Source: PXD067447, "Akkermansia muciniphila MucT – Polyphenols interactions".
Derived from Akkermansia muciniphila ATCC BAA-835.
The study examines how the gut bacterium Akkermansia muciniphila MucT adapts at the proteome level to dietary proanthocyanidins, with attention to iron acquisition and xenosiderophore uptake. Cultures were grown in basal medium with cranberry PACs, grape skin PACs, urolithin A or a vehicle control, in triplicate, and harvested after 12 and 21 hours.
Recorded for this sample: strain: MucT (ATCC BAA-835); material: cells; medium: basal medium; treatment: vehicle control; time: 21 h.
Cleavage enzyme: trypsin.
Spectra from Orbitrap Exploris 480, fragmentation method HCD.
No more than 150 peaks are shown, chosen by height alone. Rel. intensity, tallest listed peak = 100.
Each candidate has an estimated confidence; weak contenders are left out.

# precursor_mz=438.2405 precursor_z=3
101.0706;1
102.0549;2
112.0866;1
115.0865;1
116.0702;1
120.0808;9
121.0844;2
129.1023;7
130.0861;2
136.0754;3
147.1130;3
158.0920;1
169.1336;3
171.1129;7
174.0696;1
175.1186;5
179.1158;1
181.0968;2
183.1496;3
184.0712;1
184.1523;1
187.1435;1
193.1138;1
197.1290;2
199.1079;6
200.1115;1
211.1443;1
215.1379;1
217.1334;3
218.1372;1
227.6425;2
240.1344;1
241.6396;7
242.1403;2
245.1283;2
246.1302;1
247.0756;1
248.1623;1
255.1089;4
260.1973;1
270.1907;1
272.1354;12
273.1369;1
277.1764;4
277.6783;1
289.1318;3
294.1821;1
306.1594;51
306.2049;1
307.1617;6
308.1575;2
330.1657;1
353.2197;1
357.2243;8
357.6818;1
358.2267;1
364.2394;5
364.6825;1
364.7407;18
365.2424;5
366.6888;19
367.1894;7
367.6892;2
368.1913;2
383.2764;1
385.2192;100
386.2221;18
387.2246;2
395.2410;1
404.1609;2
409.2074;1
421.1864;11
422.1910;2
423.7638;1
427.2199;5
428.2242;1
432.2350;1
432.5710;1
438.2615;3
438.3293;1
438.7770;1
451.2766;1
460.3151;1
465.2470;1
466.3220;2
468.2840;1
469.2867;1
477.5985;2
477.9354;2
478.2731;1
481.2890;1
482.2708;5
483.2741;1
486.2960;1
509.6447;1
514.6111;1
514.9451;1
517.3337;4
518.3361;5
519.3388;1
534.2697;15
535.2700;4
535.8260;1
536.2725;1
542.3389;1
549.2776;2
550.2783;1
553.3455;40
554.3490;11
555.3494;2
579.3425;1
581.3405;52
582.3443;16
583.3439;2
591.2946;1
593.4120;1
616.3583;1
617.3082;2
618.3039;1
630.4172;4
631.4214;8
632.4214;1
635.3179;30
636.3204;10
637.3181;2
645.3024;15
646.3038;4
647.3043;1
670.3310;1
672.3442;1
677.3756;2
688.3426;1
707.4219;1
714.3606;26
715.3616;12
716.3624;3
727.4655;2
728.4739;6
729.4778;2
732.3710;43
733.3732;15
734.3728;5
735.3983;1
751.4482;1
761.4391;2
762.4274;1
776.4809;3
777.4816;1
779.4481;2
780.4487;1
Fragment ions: b3 at 385.2192; b5 at 581.3405; y2 at 306.1594; y6 at 732.3710; a5 at 553.3455; y5 at 635.3179; y6-18 at 714.3606; y6^2+ at 366.6888; b3 isotope at 386.2221; b5 isotope at 582.3443; y6 isotope at 733.3732; y4 at 534.2697; b2 at 272.1354; y6-18 isotope at 715.3616; a5 isotope at 554.3490; y3 at 421.1864; y5 isotope at 636.3204; a3 at 357.2243; b4^2+ at 241.6396; y6^2+ isotope at 367.1894; internal-PT-28 at 171.1129; y2 isotope at 307.1617; internal-PT at 199.1079; y1 at 175.1186; internal-PTID at 427.2199; y6 2nd isotope at 734.3728; b4 at 482.2708; b2-17 at 255.1089; y4 isotope at 535.2700; y6-18 2nd isotope at 716.3624; internal-PV-28 at 169.1336; y2-17 at 289.1318; internal-IP-28 at 183.1496; y5 2nd isotope at 637.3181; internal-PT-18 at 181.0968; y3-17 at 404.1609; b5 2nd isotope at 583.3439; y3 isotope at 422.1910; b3 2nd isotope at 387.2246; internal-PV at 197.1290; y6^2+ 2nd isotope at 367.6892; y5-18 at 617.3082; b7 at 779.4481; b4^2+ isotope at 242.1403; a5 2nd isotope at 555.3494; y6^2+ 3rd isotope at 368.1913; b2 isotope at 273.1369; internal-IP at 211.1443; internal-PTID isotope at 428.2242; b4 isotope at 483.2741; y1-17 at 158.0920; y6-18^2+ at 357.6818; internal-RI at 270.1907; parent-18^3+ at 432.2350; internal-PVP at 294.1821; internal-TID at 330.1657; y4 2nd isotope at 536.2725; b3^2+ at 193.1138; a3 isotope at 358.2267; internal-TI at 215.1379; imm R-17 at 112.0866; b7 isotope at 780.4487; internal-TI-28 at 187.1435; internal-DM at 247.0756; parent-18^3+ isotope at 432.5710; b4-17 at 465.2470; internal-IP-28 isotope at 184.1523; internal-PT isotope at 200.1115; a7 at 751.4482
Assignment: DRIPVPTIDMR 99%
PTMs: none
Calculated mass: 1311.6969 Da
Precursor error: +2.1 ppm
Cleavages seen: 9 of 10
Species: Akkermansia muciniphila
Residues whose order the peaks leave open: D1-R2